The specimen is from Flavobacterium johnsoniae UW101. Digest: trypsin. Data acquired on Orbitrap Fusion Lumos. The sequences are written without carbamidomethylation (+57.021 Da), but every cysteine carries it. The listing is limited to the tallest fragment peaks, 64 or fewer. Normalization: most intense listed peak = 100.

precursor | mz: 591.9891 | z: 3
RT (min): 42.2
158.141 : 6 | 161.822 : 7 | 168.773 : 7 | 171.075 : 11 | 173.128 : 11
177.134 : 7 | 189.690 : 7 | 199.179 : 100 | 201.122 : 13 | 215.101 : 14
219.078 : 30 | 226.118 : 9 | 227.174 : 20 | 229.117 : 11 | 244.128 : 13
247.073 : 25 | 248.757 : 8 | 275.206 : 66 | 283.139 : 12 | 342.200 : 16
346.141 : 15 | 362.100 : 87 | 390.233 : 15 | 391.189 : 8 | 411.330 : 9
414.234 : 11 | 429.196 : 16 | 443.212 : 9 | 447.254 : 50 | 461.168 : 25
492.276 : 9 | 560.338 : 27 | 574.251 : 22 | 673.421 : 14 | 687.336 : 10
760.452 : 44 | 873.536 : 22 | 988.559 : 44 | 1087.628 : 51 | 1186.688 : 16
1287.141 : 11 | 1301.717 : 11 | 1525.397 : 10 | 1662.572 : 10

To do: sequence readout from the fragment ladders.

Converting the precursor at m/z 591.9891 (3+) to neutral mass gives 1772.945 Da.

y series, C-terminal end first, starting from the mass of water plus a proton (19.018):
y2 275.206: +256.188 = perhaps K + K
y3 390.233: +115.027 = D
y4 447.254: +57.021 = G
y5 560.338: +113.084 = L/I
y6 673.421: +113.083 = L/I
y7 760.452: +87.031 = S
y8 873.536: +113.084 = L/I
y9 988.559: +115.023 = D
y10 1087.628: +99.069 = V
y11 1186.688: +99.060 = V
y12 1301.717: +115.029 = D
Remaining mass between the last y ion and MH+: 472.24 = an unread stretch

b-ion ladder, read starting at the N-terminus, from a single proton (1.007):
b2 227.174: +226.167 = perhaps L/I + L/I
b3 342.200: +115.026 = D
b 687.336: +345.136 = an unread stretch

The complement of y 1301.717 lies 131.04 from b 342.200: M

Together the steps give <gap 226.167>DMDVVDLSLLGD<gap 256.188>, with each open stretch written as its mass. Read L as L or I.

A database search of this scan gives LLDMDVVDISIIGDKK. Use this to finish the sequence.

- LL: calculated 226.168, observed 226.167
- KK: calculated 256.190, observed 256.188
Calculated mass 1772.959 Da; observed 1772.945 Da.

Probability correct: 0.99
Assignments: 275.206 y2 +KK; 390.233 y3 +D; 447.254 y4 +G; 560.338 y5 +I; 673.421 y6 +I; 760.452 y7 +S; 873.536 y8 +I; 988.559 y9 +D; 1087.628 y10 +V; 1186.688 y11 +V; 1301.717 y12 +D; 227.174 b2 +LL; 342.200 b3 +D; 687.336 b6 +MDV; 199.179 a2; 173.128 internal IS-CO; 201.122 internal IS; 215.101 internal DV; 219.078 internal DM-CO; 229.117 internal LD; 244.128 internal DK; 247.073 internal DM; 346.141 internal MDV; 362.100 internal DMD; 414.234 internal IGDK; 429.196 internal DVVD; 461.168 internal DMDV